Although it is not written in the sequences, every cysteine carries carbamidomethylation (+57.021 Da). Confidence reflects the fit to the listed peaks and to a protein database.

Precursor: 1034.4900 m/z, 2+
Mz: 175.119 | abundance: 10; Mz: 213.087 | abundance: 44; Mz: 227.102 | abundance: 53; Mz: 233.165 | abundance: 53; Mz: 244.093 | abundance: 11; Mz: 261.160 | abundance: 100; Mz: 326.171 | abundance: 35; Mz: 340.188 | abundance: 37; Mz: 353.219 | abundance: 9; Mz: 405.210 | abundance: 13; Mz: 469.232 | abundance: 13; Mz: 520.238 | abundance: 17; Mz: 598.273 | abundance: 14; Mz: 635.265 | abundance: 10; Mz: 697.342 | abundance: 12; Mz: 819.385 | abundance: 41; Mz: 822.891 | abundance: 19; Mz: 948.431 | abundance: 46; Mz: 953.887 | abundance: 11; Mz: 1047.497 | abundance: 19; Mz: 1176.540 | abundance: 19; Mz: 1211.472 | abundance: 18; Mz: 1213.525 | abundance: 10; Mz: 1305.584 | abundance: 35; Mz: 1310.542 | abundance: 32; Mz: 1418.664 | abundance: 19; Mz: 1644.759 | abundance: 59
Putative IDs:
1. IFYPEIEEVQ(deam)ALDDTER, firm, 99%
Modified residues: deamidation on Q10 | Mass error: -1.4 ppm | Intensity explained: 78% | Cleavages seen: 12 of 16 | Protein: Deoxyuridine 5'-triphosphate nucleotidohydrolase, mitochondrial (DUT, P33316) | Position in protein: 225-241
Annotation: {"b2": 261.160, "y14": 1644.759, "a2": 233.165, "int PE": 227.102, "y8": 948.431, "y7": 819.385, "int PEI": 340.188, "y11": 1305.584, "y12": 1418.664, "y10": 1176.540, "y9": 1047.497, "y14(2+)": 822.891, "y4": 520.238, "int PEIEE": 598.273, "y3": 405.210, "int PEIE": 469.232, "int PEIEEV": 697.342, "y5": 635.265, "y1": 175.119}

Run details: Source organism: Homo sapiens. Experimental condition: material: erythroid cells differentiated from umbilical cord blood; fraction: SCX fraction 2; method: label-free, Q Exactive. The sample was digested using trypsin. Dissociation method: HCD.